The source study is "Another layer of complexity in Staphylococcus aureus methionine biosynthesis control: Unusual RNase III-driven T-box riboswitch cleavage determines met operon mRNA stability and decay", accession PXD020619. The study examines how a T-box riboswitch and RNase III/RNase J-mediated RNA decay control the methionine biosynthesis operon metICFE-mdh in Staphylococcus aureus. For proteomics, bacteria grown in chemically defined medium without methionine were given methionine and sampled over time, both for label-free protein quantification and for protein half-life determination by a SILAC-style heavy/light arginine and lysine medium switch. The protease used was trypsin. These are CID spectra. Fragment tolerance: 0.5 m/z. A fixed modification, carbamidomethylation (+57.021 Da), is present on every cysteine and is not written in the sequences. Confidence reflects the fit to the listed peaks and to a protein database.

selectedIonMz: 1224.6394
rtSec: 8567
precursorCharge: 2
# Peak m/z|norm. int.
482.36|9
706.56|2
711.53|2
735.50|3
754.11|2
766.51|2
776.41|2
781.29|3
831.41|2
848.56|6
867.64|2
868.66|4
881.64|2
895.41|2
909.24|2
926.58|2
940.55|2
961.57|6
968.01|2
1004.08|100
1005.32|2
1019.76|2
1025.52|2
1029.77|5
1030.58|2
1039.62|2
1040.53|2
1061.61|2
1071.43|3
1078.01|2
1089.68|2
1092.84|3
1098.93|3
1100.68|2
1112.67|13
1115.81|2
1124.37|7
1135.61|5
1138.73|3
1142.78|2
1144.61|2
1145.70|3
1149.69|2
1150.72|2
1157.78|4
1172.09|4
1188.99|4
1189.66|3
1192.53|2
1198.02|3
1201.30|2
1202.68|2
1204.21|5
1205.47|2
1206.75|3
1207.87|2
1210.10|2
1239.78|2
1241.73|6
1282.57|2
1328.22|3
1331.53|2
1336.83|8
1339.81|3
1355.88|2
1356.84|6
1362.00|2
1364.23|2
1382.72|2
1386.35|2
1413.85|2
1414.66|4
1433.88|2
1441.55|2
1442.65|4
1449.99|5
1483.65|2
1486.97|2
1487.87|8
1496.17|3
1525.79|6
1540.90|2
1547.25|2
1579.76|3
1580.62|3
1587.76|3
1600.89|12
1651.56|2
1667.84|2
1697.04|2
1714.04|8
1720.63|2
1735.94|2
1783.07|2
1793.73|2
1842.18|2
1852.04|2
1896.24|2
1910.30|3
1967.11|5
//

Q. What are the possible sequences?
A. ALAADPPVILMDEPFSALDPISR[Label:13C(6)15N(4)] 0.99

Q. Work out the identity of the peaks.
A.
1004.08 → y18^2+
1112.67 → y10
1600.89 → y14
482.36 → y4
1714.04 → y15
1487.87 → y13
1336.83 → b13
961.57 → b10
848.56 → b9
1356.84 → y12
1241.73 → y11
1967.11 → b19
868.66 → y8
1092.84 → b11
1189.66 → b12-18
735.50 → b8
1339.81 → y12-17
1061.61 → y19^2+
1852.04 → b18
1433.88 → b14

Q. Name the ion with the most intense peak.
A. The peak at m/z 1004.08 is assigned to y18^2+, which represents the last 18 residues (PPVILMDEPFSALDPISR), charge 2+.

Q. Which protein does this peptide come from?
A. Carnitine transport ATP-binding protein OpuCA (NWMN_0690, A0A0H3K7J7), residues 149 to 171.

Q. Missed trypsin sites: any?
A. Missed cleavages: none.